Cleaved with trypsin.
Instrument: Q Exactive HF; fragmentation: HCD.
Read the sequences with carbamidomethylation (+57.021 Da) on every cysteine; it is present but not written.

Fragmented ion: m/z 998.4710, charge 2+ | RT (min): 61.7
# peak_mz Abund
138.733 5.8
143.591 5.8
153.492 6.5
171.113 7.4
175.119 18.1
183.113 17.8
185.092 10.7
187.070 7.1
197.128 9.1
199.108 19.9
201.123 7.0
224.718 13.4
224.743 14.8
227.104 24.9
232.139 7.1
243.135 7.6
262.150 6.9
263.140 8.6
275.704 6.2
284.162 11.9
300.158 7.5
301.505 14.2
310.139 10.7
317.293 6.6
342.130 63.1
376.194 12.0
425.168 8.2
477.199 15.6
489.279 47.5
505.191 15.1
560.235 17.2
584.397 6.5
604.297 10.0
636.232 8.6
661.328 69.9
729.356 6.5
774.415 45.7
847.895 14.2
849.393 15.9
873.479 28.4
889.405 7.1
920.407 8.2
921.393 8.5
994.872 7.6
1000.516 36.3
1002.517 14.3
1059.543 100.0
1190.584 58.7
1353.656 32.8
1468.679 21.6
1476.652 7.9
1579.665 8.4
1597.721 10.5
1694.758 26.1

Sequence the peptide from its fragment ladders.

The 2+ precursor at m/z 998.4710 corresponds to a neutral mass of 1994.927 Da.

y ladder (C-terminus first), start = water + proton (19.018):
y1 175.119: +156.101 = R
y2 262.150: +87.031 = S
y3 376.194: +114.044 = N
y4 489.279: +113.085 = L/I
y5 604.297: +115.018 = D
y6 661.328: +57.031 = G
y7 774.415: +113.087 = L/I
y8 873.479: +99.064 = V
y9 1002.517: +129.038 = E
y10 1059.543: +57.026 = G
y11 1190.584: +131.041 = M
y12 1353.656: +163.072 = Y
y13 1468.679: +115.023 = D
y14 1597.721: +129.042 = E
y15 1694.758: +97.037 = P
From: last y ion; to: whole peptide (MH+); difference: 301.18 = a gap, not read here

Sequence with mass gaps: (301.18 Da)PEDYMGEVLGDLNSR. Each L may be isoleucine.

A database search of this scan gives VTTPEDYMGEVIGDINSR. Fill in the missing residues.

- VTT: calculated 301.164, observed 301.18
Peptide mass: 1994.926 Da (calculated).

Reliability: 0.99
Marked peaks: 171.113 -> int(IG); 175.119 -> y1; 183.113 -> b2-H2O; 187.070 -> int(GE); 199.108 -> int(TP); 201.123 -> b2; 227.104 -> int(PE); 262.150 -> y2; 284.162 -> b3-H2O; 342.130 -> int(PED); 376.194 -> y3; 489.279 -> y4; 505.191 -> int(PEDY); 604.297 -> y5; 636.232 -> int(PEDYM); 661.328 -> y6; 774.415 -> y7; 847.895 -> y15²⁺; 873.479 -> y8; 889.405 -> y16-H2O²⁺; 1002.517 -> y9; 1059.543 -> y10; 1190.584 -> y11; 1353.656 -> y12; 1468.679 -> y13; 1597.721 -> y14; 1694.758 -> y15